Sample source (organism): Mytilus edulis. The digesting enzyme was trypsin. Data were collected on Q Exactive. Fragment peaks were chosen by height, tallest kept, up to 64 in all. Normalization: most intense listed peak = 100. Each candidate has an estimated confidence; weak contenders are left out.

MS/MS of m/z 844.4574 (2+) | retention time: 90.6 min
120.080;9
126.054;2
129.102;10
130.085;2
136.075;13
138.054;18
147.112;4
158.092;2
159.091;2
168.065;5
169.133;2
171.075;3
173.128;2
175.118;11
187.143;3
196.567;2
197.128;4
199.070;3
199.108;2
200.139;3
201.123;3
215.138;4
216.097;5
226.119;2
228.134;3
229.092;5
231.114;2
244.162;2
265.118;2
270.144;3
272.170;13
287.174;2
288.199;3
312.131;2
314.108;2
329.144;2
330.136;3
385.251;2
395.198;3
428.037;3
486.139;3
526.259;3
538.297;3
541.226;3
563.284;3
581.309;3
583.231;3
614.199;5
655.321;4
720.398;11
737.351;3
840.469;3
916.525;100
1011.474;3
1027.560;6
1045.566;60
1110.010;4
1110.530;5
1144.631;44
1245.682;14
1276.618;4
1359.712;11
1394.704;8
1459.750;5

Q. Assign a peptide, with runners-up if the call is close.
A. LTNNTVEPVSFTLPR
Probability correct: 0.99

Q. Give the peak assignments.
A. 175.118 y1 | 272.170 y2 | 385.251 y3 | 720.398 y6 | 916.525 y8 | 1045.566 y9 | 1144.631 y10 | 1245.682 y11 | 1359.712 y12 | 215.138 b2 | 158.092 y1-NH3 | 1027.560 y9-H2O | 197.128 b2-H2O | 526.259 b5-H2O | 187.143 a2 | 173.128 internal TV-CO | 201.123 internal TV | 216.097 internal TN | 229.092 internal NN | 120.080 immonium F

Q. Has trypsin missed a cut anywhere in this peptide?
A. No missed sites.